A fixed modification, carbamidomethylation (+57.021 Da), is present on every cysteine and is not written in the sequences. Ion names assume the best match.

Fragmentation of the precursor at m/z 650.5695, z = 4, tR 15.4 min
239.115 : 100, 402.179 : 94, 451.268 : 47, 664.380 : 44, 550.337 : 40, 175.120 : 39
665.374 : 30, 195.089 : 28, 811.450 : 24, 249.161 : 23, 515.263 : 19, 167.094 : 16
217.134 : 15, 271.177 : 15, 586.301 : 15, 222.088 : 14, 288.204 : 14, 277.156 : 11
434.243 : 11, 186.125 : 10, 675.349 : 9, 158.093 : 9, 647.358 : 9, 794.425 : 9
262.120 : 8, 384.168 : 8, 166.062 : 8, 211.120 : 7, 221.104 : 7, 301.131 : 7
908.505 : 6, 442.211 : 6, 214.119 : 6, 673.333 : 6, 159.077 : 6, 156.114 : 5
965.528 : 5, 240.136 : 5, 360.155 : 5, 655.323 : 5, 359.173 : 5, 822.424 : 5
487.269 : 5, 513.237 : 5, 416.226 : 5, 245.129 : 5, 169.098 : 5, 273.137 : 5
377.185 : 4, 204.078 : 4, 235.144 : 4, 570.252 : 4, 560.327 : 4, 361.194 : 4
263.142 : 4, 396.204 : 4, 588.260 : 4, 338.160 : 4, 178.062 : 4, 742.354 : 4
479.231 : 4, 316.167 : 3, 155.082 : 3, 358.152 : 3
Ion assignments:
175.120	y1
288.204	y2
451.268	y3
550.337	y4
664.380	y5
811.450	y6
908.505	y7
965.528	y8
239.115	b2
402.179	b3
515.263	b4
586.301	b5
673.333	b6
158.093	y1-17
271.177	y2-17
434.243	y3-17
647.358	y5-17
794.425	y6-17
221.104	b2-18
384.168	b3-18
655.323	b6-18
742.354	b7-18
479.231	b9-18^2
211.120	a2
487.269	a4
155.082	internal-GP
159.077	internal-AS
186.125	internal-NV-28
214.119	internal-NV
217.134	internal-PF-28
235.144	internal-VY-28
245.129	internal-PF
249.161	internal-YI-28
262.120	internal-FN
263.142	internal-VY
273.137	internal-HY-28
277.156	internal-YI
301.131	internal-HY
359.173	internal-PFN
360.155	internal-ASSN
377.185	internal-NVY
Candidates: {"THYIASSNTEKTGEN[+0.9840]GPFNVYLR": "60%", "THYIASSNTEKTGENGPFNVYLR as its M+1 isotope": "25%", "THYIASSN[+0.9840]TEKTGENGPFNVYLR": "5%"}

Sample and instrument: Species listed for the study: Capra hircus and Ovis aries. Digestion of the proteins employed trypsin. What were the spectra measured on? Q Exactive.